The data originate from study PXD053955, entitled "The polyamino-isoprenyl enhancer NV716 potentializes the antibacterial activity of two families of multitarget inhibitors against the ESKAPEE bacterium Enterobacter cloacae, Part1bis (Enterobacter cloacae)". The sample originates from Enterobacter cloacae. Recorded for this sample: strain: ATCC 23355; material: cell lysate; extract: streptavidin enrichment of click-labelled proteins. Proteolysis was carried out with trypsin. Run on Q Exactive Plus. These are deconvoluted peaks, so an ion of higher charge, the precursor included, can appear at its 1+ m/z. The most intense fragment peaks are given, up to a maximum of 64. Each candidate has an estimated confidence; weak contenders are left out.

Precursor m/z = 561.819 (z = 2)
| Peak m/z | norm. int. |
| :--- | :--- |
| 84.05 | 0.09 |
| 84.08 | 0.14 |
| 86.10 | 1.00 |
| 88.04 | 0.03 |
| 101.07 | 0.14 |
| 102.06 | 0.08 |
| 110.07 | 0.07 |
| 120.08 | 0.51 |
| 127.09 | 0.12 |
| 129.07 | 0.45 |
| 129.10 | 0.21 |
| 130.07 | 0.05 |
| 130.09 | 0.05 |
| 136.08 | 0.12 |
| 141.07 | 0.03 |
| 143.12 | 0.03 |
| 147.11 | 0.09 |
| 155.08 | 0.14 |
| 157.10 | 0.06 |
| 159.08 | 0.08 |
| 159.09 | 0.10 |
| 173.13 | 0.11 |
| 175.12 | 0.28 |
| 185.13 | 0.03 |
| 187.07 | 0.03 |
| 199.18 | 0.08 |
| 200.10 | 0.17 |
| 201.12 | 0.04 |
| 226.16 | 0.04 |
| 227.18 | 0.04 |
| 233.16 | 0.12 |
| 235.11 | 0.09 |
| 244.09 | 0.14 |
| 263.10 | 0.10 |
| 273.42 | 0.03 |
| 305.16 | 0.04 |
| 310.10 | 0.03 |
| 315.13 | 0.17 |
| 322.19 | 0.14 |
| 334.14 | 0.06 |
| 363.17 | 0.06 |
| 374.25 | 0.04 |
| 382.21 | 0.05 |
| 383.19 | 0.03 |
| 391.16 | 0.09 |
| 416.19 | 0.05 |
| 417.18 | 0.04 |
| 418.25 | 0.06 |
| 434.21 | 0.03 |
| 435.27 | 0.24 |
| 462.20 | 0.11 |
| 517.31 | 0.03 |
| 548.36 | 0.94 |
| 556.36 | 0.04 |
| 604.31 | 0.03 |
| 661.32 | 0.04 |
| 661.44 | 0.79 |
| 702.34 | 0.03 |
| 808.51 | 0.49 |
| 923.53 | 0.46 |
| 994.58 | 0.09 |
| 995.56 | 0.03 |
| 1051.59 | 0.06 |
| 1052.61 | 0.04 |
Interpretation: AGADFIIIFR
ID confidence: very high
Competing matches: none found
Mods: none | Elemental formula: C54H83N13O13 | Explained intensity: 75% | Bond coverage: 9 of 9 | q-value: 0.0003 | Precursor neutral mass: 1121.623 Da
Assignments: 86.10 -> immonium L/I, 88.04 -> immonium D, 101.07 -> a(2), 120.08 -> immonium F, 129.07 -> b(2), 159.08 -> internal-AD-CO, 175.12 -> y(1), 187.07 -> internal-AD, 199.18 -> internal-II-CO, 200.10 -> b(3), 227.18 -> internal-II, 235.11 -> internal-DF-CO, 244.09 -> internal-GAD, 263.10 -> internal-DF, 305.16 -> y(2)-NH3, 315.13 -> b(4), 322.19 -> y(2), 334.14 -> internal-ADF, 374.25 -> internal-FII, 391.16 -> internal-GADF, 418.25 -> y(3)-NH3, 434.21 -> a(5), 435.27 -> y(3), 462.20 -> b(5), 548.36 -> y(4), 661.44 -> y(5), 808.51 -> y(6), 923.53 -> y(7), 994.58 -> y(8), 1051.59 -> y(9)